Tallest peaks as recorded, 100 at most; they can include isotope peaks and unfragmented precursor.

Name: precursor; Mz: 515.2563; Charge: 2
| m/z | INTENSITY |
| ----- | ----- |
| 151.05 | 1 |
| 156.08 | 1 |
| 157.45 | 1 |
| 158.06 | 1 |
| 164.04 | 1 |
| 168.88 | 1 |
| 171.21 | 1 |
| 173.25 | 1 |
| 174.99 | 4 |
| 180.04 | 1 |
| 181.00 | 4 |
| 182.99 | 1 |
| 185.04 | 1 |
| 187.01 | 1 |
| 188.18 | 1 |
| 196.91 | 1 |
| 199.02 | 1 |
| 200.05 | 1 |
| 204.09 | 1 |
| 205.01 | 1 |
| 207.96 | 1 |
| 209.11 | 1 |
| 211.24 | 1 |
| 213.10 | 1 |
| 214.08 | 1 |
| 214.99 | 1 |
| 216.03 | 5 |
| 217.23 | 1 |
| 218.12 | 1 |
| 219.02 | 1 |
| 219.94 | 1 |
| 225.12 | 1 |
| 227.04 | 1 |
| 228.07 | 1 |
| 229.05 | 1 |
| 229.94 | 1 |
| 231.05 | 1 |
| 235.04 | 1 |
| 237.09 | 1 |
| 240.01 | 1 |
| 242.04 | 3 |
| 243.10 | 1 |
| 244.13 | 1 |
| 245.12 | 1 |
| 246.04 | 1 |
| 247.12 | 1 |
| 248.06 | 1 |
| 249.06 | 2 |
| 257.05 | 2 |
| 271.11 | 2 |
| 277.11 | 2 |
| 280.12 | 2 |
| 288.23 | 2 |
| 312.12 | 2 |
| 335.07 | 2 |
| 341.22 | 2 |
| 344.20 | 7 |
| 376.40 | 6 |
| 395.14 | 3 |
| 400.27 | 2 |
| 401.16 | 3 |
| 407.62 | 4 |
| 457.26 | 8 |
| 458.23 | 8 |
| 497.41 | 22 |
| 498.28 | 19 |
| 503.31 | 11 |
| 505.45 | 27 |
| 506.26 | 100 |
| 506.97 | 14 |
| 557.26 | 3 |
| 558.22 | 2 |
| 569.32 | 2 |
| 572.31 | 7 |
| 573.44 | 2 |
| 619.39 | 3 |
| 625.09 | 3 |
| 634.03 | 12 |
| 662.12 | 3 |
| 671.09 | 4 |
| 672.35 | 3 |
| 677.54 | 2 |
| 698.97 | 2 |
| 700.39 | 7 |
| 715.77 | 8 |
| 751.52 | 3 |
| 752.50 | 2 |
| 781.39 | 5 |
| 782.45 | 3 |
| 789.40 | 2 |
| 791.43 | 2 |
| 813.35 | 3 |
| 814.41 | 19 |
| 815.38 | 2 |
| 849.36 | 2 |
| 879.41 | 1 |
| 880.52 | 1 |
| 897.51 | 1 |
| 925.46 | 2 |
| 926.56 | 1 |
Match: NTNQDIYR[Label:13C(6)]
Chance of being right: 99%
Modified residues: a heavy SILAC label on R8
Chemical formula: C36[13C]6H66N14O16
Error: -0.2 ppm
Organism: Homo sapiens
Measured neutral mass: 1028.498 Da
Annotation: 181.00 is y1, 344.20 is y2, 457.26 is y3, 572.31 is y4, 700.39 is y5, 814.41 is y6, 216.03 is b2, 458.23 is b4, 506.26 is precursor-H2O++, 573.44 is y4 isotope, 815.38 is y6 isotope

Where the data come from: The sample under study is from Homo sapiens. Conditions of this sample: strain: Flp-In T-REx 293; material: cells; time: 3 h induction. The sample was digested using trypsin. Spectra were acquired on LTQ Orbitrap Elite. Fragment tolerance: 0.5 m/z.